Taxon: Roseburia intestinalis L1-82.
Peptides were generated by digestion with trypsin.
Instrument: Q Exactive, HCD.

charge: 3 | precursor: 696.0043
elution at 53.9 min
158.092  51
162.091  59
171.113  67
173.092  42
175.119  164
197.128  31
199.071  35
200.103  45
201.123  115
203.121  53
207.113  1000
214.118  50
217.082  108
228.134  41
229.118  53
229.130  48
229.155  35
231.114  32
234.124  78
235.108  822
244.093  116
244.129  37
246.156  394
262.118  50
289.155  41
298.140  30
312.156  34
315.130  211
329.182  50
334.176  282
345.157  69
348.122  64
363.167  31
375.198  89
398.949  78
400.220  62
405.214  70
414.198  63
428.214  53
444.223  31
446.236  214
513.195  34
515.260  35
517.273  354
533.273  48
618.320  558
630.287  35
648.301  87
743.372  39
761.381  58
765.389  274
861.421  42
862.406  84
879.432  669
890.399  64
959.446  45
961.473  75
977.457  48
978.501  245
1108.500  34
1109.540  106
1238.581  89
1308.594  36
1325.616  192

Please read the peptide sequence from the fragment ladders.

The precursor appears at m/z 696.0043 with charge 3+; its neutral mass is 2084.991 Da.

The y series is read from the C-terminus and starts from water plus a proton (19.018):
y1 175.119: +156.101 = R
y2 246.156: +71.037 = A
y3 375.198: +129.042 = E
y4 446.236: +71.038 = A
y5 517.273: +71.037 = A
y6 618.320: +101.047 = T
y7 765.389: +147.069 = F
y8 879.432: +114.043 = N
y9 978.501: +99.069 = V
y10 1109.540: +131.039 = M
y11 1238.581: +129.041 = E
y12 1325.616: +87.035 = S
Intact peptide (MH+) less the final y ion: 760.38 = a gap (residues unknown)

Stepping through the b ions from the N-terminus, beginning from a proton (1.007):
b2 235.108: +234.101 = a gap that fits A + Y, or F + S, or H + P (order open)
b3 334.176: +99.068 = V
b4 405.214: +71.038 = A
b(n) 533.273: +128.059 = a gap that fits Q, or A + G (order open)
b(n) 648.301: +115.028 = D
b(n) 761.381: +113.080 = L/I
b(n) 977.457: +216.076 = a gap that fits D + T, or E + S (order open)
b(n) 1108.500: +131.043 = M

Partial sequence: (234.101 Da)VA(128.059 Da)DLSEMVNFTAAEAR. L is written for L/I.

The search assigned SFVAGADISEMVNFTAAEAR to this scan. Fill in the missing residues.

- SF: calculated 234.100, observed 234.101
- GA: calculated 128.059, observed 128.059
Its calculated mass is 2084.984 Da, and the precursor gives 2084.991.

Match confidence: 0.99
Labelled peaks:
m/z 207.113: a2
m/z 235.108: b2
m/z 879.432: y8
m/z 618.320: y6
m/z 246.156: y2
m/z 517.273: y5
m/z 334.176: b3
m/z 765.389: y7
m/z 978.501: y9
m/z 446.236: y4
m/z 315.130: int. AGAD
m/z 1325.616: y12
m/z 175.119: y1
m/z 244.093: int. GAD
m/z 201.123: int. IS
m/z 217.082: int. SE
m/z 1109.540: y10
m/z 1238.581: y11
m/z 375.198: y3
m/z 648.301: b7
m/z 862.406: y8-NH3
m/z 234.124: int. NF-CO
m/z 961.473: y9-NH3
m/z 405.214: b4
m/z 345.157: int. MVN
m/z 171.113: int. VA
m/z 348.122: int. SEM
m/z 761.381: b8
m/z 229.118: int. DI
m/z 203.121: int. MV-CO
m/z 158.092: y1-NH3
m/z 214.118: int. VN
m/z 262.118: int. NF
m/z 977.457: b10
m/z 533.273: b6
m/z 229.130: y2-NH3
m/z 200.103: int. AGA
m/z 959.446: b10-H2O
m/z 861.421: y8-H2O
m/z 173.092: int. TA
m/z 228.134: int. VAG
m/z 743.372: b8-H2O
m/z 244.129: int. TAA
m/z 1308.594: y12-NH3
m/z 630.287: b7-H2O
m/z 199.071: int. SE-H2O
m/z 515.260: b6-H2O
m/z 1108.500: b11
m/z 231.114: int. MV
m/z 363.167: int. NFT
m/z 444.223: b5-H2O